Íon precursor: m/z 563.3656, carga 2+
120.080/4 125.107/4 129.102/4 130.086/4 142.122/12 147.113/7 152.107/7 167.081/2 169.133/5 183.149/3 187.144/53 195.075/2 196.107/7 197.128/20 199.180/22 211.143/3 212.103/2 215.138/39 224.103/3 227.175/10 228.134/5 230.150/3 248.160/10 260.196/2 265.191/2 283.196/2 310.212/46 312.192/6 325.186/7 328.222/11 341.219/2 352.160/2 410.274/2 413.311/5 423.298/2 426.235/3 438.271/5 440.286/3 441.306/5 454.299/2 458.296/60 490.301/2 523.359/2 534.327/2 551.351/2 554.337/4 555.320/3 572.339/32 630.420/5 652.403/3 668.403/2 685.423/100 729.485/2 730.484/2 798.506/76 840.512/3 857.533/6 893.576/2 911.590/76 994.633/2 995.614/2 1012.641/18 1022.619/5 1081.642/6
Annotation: {"147.113": "y(1) +K", "248.160": "y(2) +T", "458.296": "y(4) +PL", "572.339": "y(5) +N", "685.423": "y(6) +L", "798.506": "y(7) +I", "911.590": "y(8) +L", "1012.641": "y(9) +T", "215.138": "b(2) +LT", "328.222": "b(3) +L", "441.306": "b(4) +I", "129.102": "y(1)-H2O", "130.086": "y(1)-NH3", "230.150": "y(2)-H2O", "440.286": "y(4)-H2O", "668.403": "y(6)-NH3", "893.576": "y(8)-H2O", "994.633": "y(9)-H2O", "995.614": "y(9)-NH3", "197.128": "b(2)-H2O", "310.212": "b(3)-H2O", "423.298": "b(4)-H2O", "187.144": "a(2)", "413.311": "a(4)", "183.149": "PL-CO internal", "199.180": "LI-CO internal", "211.143": "PL internal", "212.103": "NP internal", "227.175": "LI internal", "228.134": "LN internal", "312.192": "PLT internal", "325.186": "LNP internal", "341.219": "ILN internal", "426.235": "NPLT internal", "438.271": "ILNP internal", "454.299": "LILN internal"}
Sequences that fit: {"LTLILNPLTK": "99%"}
Calculated monoisotopic mass: 1124.7169 Da; Precursor error: -0.2 ppm; Measured neutral mass: 1124.717 Da

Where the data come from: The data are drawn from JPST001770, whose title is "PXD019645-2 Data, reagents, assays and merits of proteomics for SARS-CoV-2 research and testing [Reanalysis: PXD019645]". Cell line proteomes, deep-scale with peptide fractionation; LC-MS/MS on an Orbitrap Fusion Lumos; reanalysed with MaxQuant. enzyme=trypsin. Instrument for these spectra: Orbitrap Fusion Lumos.